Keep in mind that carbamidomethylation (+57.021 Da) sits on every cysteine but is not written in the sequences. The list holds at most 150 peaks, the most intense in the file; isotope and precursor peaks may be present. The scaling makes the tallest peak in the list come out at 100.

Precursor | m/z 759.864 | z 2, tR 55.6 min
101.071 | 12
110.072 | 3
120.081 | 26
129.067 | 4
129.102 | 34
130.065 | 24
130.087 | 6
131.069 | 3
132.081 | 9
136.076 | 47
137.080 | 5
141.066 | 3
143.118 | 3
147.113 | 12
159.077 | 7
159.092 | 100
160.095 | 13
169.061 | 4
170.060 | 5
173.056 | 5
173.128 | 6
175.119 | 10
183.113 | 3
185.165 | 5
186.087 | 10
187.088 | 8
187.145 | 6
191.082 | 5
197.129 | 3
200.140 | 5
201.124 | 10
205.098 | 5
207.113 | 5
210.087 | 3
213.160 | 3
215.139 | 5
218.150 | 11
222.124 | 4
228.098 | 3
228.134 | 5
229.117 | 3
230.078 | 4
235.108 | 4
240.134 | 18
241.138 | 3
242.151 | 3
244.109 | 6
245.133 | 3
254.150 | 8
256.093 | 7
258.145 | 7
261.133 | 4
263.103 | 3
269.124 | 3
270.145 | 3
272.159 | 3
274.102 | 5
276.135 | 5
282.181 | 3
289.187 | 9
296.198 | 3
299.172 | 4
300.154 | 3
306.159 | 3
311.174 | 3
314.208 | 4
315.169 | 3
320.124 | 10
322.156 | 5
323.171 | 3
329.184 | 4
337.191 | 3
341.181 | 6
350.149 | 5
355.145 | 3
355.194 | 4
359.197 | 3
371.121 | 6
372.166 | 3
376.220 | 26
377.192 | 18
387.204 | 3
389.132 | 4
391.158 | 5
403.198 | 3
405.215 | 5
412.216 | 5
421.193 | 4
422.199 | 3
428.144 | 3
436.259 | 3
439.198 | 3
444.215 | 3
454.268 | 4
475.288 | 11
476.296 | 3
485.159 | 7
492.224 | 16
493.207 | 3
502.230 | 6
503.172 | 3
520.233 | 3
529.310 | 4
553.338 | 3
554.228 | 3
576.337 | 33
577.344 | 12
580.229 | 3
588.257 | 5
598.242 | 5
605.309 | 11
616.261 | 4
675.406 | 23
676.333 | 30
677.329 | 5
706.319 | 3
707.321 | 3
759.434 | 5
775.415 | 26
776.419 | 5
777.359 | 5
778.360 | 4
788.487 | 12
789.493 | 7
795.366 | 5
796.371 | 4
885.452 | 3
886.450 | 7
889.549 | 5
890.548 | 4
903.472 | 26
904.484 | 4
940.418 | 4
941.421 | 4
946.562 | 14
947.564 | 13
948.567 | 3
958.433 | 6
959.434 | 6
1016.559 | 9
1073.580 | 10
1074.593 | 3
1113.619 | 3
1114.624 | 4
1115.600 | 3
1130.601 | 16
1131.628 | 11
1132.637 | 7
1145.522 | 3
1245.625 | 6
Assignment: N[Deamidated]GTDGGLQVAIDAMR
Confidence: very strong
PTMs: deamidation on N1; Formula: C61H103N19O24S; Calculated monoisotopic mass: 1517.7144 Da; Explained intensity: 19%; Bonds covered: 11 of 14; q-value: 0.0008; From protein: Phospho-2-dehydro-3-deoxyheptonate aldolase, phenylalanine-inhibited (ARO3, P14843); Location: 195-209; Stretches of unproven order: N1-G2, V9-A10, D12-A13
Identified fragments: 175.12 (y1); 306.16 (y2); 492.22 (y4); 605.31 (y5); 775.42 (y7); 903.47 (y8); 1016.56 (y9); 1073.58 (y10); 1130.60 (y11); 1245.63 (y12); 173.06 (b2); 274.10 (b3); 389.13 (b4); 503.17 (b6); 616.26 (b7); 886.45 (y8-17); 256.09 (b3-18); 371.12 (b4-18); 428.14 (b5-18); 485.16 (b6-18); 598.24 (b7-18); 228.13 (GGL internal); 230.08 (DGG internal); 299.17 (GLQ internal); 300.15 (AID internal); 101.07 (Imm-Q); 776.42 (y7 13C); 904.48 (y8 13C)

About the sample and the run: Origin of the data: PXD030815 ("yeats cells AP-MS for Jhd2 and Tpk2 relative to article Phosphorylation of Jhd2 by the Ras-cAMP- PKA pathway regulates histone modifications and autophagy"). Derived from Saccharomyces cerevisiae. Proteins were digested with trypsin. Note that the data were acquired on Q Exactive HF with HCD fragmentation.